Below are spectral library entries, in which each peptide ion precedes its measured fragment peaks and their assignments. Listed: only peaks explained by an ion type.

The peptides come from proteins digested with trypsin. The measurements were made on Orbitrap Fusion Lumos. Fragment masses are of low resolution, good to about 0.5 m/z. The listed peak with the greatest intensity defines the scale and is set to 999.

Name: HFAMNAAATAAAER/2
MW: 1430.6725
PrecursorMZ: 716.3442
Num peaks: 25
120.1 70 immonium F
158.1 97 y1-17
175.1 445 y1
257.2 860 a2
285.2 999 b2
338.2 556 b3-18
356.2 285 b3
358.2 85 y3-17
428.2 65 y4-18
429.3 164 y4-17
446.3 68 y4
458.2 98 b9^2+
473.2 54 y10^2+
487.1 97 b4
601.2 102 b5
618.4 181 y6
672.4 432 b6
689.3 248 y7
707.4 159 precursor-18^2+
760.4 248 y8
831.4 428 y9
928.3 45 y10-17
945.5 174 y10
1147.7 197 y12
1294.5 84 y13
Probability: 98%

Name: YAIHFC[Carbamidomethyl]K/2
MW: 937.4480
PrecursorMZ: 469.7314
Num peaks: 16
110.1 436 immonium H
120.1 72 immonium F
129.1 237 y1-18
147.1 155 y1
207.2 999 a2
235.1 607 b2
296.2 487 y4^2+
307.2 457 y2
352.8 231 y5^2+
454.2 793 y3
485.2 102 b4
573.3 107 y4-18
591.3 913 y4
632.3 73 b5
704.3 463 y5
775.4 465 y6
Probability: 99%

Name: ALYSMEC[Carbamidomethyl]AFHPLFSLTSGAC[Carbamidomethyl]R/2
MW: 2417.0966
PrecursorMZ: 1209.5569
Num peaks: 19
110.0 749 immonium H
136.1 999 immonium Y
157.1 592 a2
175.1 428 y1
185.2 425 b2
348.1 359 b3
435.1 518 b4
463.1 494 y4
550.1 278 y5
605.1 455 y11^2+
651.3 639 y6
695.4 708 b6
764.2 571 y7
851.4 588 y8
852.3 223 y8 isotope
855.4 442 b7
856.4 256 b7 isotope
917.8 260 y16-18^2+
1492.7 232 y13
Probability: 99%

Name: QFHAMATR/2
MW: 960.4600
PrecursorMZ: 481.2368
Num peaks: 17
101.1 169 a1
104.1 90 immonium M
110.1 616 immonium H
175.1 218 y1
248.2 86 a2
258.1 201 b2-18 or y2-18
343.7 438 y6^2+ or b6^2+
347.1 178 y3
396.1 245 b3-17
413.2 113 b3
467.2 144 b4-17
472.4 379 precursor-18^2+
478.3 359 y4
549.3 999 y5
669.2 90 b6-17
686.3 668 y6 or b6
833.4 53 y7
Probability: 99%